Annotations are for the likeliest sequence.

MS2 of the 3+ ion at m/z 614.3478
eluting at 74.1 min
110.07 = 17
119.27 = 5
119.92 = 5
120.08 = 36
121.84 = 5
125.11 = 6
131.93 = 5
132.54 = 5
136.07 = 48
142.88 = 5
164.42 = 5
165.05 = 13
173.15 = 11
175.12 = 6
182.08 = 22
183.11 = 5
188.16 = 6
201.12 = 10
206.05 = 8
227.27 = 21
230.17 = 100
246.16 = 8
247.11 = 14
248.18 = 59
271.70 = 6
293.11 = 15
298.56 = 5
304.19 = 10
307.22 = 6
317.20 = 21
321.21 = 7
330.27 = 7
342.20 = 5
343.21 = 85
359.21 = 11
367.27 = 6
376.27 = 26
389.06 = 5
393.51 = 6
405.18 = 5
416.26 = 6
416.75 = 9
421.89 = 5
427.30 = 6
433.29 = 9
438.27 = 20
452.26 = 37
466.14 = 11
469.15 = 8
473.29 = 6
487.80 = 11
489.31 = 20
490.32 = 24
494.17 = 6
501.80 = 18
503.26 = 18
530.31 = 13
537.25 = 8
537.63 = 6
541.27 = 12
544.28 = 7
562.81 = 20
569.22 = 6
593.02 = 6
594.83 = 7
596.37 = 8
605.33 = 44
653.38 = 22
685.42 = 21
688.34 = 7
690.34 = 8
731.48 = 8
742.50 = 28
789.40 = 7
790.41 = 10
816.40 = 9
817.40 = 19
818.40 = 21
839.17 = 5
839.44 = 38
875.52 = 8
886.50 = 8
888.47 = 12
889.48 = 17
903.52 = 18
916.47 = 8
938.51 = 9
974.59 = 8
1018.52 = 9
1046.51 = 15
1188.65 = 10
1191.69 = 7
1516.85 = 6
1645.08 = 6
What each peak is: cleaved tag = 230.17, b4++ = 343.21, Y immonium = 136.07, y5 = 839.44, b6++ = 452.26, F immonium = 120.08, y1 = 376.27, y2 = 490.32, y3 = 653.38, b4 = 685.42, b6 = 903.52, b7++ = 501.80, b8++ = 530.31, b9 = 1188.65, b5++ = 416.75, y6 = 938.51, b6-NH3 = 886.50, a6 = 875.52, b9++ = 594.83, y2-NH3 = 473.29
Call: (tmt)-RALDFAVGEYNK(tmt), 0.99
Formula: C78[13C]8H135N19[15N]2O23
Calculated monoisotopic mass: 1840.0249 Da
Mass error: -1.8 ppm
Explained intensity: 40%
Bonds covered: 8 of 11
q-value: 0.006
Protein: Cystatin-C (CST3, P01034)
Location: 51-62
Order not fixed by the main ion series: R1-D4

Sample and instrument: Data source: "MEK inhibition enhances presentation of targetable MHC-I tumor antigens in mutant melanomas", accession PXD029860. Sample species: Homo sapiens. Sample conditions: strain: SK-MEL-28; material: melanoma cells. The digest was prepared with trypsin. Instrument: Orbitrap Exploris 480, HCD.